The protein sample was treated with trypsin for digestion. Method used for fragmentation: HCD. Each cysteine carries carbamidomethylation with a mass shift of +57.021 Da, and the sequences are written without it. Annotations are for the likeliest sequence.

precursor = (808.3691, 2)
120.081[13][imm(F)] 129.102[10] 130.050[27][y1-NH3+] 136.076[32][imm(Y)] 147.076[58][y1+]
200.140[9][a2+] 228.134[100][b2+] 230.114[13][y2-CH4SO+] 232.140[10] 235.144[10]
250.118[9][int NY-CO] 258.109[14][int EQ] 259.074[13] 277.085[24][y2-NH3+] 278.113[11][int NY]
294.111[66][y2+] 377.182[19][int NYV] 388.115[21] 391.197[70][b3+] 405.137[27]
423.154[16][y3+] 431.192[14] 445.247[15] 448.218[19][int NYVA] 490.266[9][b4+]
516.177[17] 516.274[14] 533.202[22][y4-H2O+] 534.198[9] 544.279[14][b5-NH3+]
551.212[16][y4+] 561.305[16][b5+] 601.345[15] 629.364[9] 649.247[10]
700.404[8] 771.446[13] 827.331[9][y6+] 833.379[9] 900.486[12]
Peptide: LNYVALDFEQEM(ox)Q
Estimated probability: 0.99
Modified residues: oxidation on M12
Precursor error: +0.0 ppm
Intensity explained: 71%
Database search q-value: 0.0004
Cleavage: one end was not made by the enzyme